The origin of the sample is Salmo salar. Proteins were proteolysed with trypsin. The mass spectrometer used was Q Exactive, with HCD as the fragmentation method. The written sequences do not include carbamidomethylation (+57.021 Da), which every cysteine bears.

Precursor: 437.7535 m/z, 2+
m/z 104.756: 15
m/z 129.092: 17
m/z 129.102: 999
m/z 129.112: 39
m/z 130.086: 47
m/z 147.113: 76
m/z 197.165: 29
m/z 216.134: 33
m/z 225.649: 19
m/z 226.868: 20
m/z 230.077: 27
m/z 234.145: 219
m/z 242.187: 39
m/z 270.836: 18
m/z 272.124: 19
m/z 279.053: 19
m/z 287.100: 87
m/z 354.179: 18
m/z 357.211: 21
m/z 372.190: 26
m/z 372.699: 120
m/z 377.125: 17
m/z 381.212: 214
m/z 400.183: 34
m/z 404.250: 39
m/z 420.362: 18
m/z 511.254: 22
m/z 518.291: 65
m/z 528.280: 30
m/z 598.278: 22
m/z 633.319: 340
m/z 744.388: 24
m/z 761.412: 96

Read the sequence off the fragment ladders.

The 2+ precursor at m/z 437.7535 corresponds to a neutral mass of 873.492 Da.

From the C-terminus, the y series, with water plus one proton (19.018) as its origin:
y1 147.113: +128.095 = K
y2 234.145: +87.032 = S
y4 404.250: +170.105 = perhaps A + V, or G + L/I (order unknown)
y5 518.291: +114.041 = N
y6 633.319: +115.028 = D
y7 761.412: +128.093 = K
Going from the last y ion to the whole peptide (MH+): 113.09 = L/I

b series from the N-terminal end, starting value H+ (1.007):
b2 242.187: +241.180 = perhaps K + L/I (order unknown)
b3 357.211: +115.024 = D
b5 528.280: +171.069 = perhaps G + N (order unknown)
What is left from the last b ion to MH+ less water: 328.21 = an unassigned stretch

Across the two ladders, b 528.280 to the complement of y 404.250: 57.02 = G
Across the two ladders, b 528.280 to the complement of y 234.145: 113.08 = L/I

The match is LKDNGISK (calculated mass 873.492 Da). These steps cannot tell L from I.

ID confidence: 0.99
Labelled peaks: 129.102 [y1-H2O], 130.086 [y1-NH3], 147.113 [y1], 216.134 [y2-H2O], 230.077 [internal DN], 234.145 [y2], 242.187 [b2], 287.100 [internal DNG], 357.211 [b3], 372.190 [internal NGIS], 372.699 [y7-NH3^2], 381.212 [y7^2], 400.183 [internal DNGI], 404.250 [y4], 511.254 [b5-NH3], 518.291 [y5], 528.280 [b5], 633.319 [y6], 744.388 [y7-NH3], 761.412 [y7]